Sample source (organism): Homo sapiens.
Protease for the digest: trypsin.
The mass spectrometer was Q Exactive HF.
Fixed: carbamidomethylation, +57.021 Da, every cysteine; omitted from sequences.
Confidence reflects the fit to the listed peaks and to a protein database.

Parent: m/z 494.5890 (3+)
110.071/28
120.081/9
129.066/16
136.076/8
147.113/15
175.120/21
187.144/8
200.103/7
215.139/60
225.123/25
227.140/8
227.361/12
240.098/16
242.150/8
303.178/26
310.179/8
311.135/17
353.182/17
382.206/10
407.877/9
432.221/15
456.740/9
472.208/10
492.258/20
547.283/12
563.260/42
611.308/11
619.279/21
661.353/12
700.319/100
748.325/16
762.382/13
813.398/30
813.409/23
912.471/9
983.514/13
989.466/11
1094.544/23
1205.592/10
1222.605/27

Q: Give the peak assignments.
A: 175.120 [y1 +R]; 303.178 [y2 +Q]; 432.221 [y3 +E]; 563.260 [y4 +M]; 700.319 [y5 +H]; 813.398 [y6 +L]; 912.471 [y7 +V]; 456.740 [y7 2+]; 983.514 [y8 +A]; 492.258 [y8 2+]; 1094.544 [y9-NH3]; 547.283 [y9-H2O 2+]; 1222.605 [y10-NH3]; 611.308 [y10-H2O 2+]; 225.123 [b2-H2O]; 353.182 [b3-H2O]; 215.139 [a2]; 200.103 [internal QA]; 242.150 [internal LQ]; 110.071 [Imm-H]

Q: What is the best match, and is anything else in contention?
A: ELQQAVLHMEQR
Confidence: very high

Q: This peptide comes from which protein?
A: Nucleobindin-1 (NUCB1, Q02818), residues 388 to 399.

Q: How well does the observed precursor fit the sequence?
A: Error in ppm: -0.3 (calculated m/z 494.5892).